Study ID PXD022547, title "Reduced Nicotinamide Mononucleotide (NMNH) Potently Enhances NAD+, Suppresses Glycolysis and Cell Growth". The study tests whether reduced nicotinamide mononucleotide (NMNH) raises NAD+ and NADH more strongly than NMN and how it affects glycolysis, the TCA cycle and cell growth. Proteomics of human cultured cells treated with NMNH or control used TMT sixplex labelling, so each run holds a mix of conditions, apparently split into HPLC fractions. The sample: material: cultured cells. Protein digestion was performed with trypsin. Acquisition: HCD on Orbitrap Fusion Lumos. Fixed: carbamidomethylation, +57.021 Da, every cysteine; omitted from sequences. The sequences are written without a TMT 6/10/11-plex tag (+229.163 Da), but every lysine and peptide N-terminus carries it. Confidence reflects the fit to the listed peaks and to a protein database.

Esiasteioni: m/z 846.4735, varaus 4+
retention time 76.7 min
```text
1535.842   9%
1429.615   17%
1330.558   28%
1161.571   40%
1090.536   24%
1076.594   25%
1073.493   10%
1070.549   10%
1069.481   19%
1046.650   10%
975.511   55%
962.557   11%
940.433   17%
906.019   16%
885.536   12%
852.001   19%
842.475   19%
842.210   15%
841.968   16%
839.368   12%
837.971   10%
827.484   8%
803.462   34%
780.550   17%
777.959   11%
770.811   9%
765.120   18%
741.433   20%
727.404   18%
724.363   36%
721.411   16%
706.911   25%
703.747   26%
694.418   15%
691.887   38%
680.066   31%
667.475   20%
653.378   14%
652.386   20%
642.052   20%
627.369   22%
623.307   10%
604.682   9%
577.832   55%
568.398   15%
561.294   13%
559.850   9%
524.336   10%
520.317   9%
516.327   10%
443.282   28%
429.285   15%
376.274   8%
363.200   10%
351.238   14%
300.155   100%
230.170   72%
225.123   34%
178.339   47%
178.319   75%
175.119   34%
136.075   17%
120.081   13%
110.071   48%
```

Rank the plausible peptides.
KGGPSPGDVEAIKNAIAN(+0.98)ASTLAEVER
Probability correct: 0.98

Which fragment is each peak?
y_1 175.119; y_9 975.511; y_10 1090.536; y_11 1161.571; b_3^2+ 351.238; b_5^2+ 443.282; b_7^2+ 520.317; b_8^2+ 577.832; b_9^2+ 627.369; b_10^2+ 691.887; b_11^2+ 727.404; b_13^3+ 642.052; b_14^3+ 680.066; b_15^3+ 703.747; b_16^3+ 741.433; b_17^3+ 765.120; b_18^3+ 803.462; p-18^4+ 841.968; p-17^4+ 842.210; int(VEA) 300.155; whole tag 230.170